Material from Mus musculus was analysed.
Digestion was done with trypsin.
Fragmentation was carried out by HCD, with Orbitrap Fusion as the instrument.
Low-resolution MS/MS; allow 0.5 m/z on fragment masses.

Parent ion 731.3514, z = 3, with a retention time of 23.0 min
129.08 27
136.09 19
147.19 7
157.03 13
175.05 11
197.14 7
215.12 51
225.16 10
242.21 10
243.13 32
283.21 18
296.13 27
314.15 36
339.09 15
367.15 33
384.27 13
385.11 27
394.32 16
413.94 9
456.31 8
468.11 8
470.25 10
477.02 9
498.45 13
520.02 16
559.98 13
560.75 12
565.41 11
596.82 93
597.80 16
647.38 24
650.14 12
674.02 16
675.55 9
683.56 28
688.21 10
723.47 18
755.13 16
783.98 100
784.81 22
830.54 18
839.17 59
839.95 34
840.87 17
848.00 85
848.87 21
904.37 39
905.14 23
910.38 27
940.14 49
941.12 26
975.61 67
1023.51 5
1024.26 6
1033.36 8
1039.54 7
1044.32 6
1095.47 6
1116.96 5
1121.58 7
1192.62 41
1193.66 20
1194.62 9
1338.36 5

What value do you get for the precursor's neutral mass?
The value is 2191.032 Da, the product of (m/z − 1.00728) and 3.

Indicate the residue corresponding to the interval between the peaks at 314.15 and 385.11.
gap=70.96; residue=alanine (A); residue mass=71.04

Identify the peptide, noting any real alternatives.
ELAALQGSETPGKGGGSSSSSER
How sure: 0.99

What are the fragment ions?
y(1)-H2O (157.03), y(1) (175.05), a(2) (215.12), b(2)-H2O (225.16), b(2) (243.13), y(5)++ (283.21), b(3)-H2O (296.13), b(3) (314.15), b(4)-H2O (367.15), b(4) (385.11), a(5) (470.25), y(11)++ (520.02), y(13)++ (596.82), y(14)++ (647.38), y(17)++ (783.98), y(18)++ (848.00), y(19)++ (904.37), y(10) (910.38), y(20)++ (940.14), y(21)++ (975.61), y(12) (1095.47), y(13) (1192.62), y(13) M+1 (1193.66)

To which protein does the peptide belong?
Muscarinic acetylcholine receptor M1 (Chrm1, P12657), residues 221 to 243.

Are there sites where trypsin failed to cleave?
It contains 1, located after K13.

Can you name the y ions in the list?
y1, y5, y10, y11, y12, y13, y14, y17, y18, y19, y20 and y21.